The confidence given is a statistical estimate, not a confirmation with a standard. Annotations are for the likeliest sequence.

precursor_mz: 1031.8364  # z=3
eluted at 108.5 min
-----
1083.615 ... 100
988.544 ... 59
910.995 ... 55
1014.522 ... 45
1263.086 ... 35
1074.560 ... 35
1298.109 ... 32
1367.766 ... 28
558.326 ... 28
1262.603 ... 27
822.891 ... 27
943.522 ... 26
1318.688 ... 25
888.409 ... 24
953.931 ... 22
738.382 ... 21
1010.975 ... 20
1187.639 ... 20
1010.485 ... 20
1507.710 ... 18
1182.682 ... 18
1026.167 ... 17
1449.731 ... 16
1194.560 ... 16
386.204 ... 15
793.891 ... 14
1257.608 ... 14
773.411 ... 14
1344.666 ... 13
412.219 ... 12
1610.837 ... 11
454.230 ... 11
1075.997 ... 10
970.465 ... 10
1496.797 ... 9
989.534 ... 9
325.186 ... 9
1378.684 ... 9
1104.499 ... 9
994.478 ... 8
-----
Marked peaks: {"y5+": 558.326, "y7+ +TN": 773.411, "y9+ +GL": 943.522, "y10+ +M": 1074.560, "y11+ +I": 1187.639, "y12+ +M": 1318.688, "y13+ +M": 1449.731, "y14++ +H": 793.891, "y22++": 1262.603, "y23++ +A": 1298.109, "y26+++ +SNI": 970.465, "b4+": 386.204, "b11+": 1194.560, "b13+ +LA": 1378.684, "b14+ +E": 1507.710, "b15++ +H": 822.891, "b16++ +M": 888.409, "b17++ +M": 953.931, "b18++ +I": 1010.485, "b19++ +M": 1075.997, "b20++ +G": 1104.499, "precursor-NH3+++": 1026.167, "PEGK internal": 412.219}
Interpretation: IASNIAHDEGWLAEHMMIMGLTNPEGKK, high
Mods: none; Precursor mass error: -0.3 ppm; Share of listed intensity explained: 49%; Cleavages seen: 15 of 27; Protein: phosphoenolpyruvate carboxykinase (GTP) (NEMVEDRAFT_v1g166166, A7S416); Position in protein: 241-268; Neutral mass: 3092.487 Da

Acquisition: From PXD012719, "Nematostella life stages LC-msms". The sample was prepared from Nematostella vectensis. Digestion was done with trypsin. The mass spectrometer used was Q Exactive, with HCD as the fragmentation method.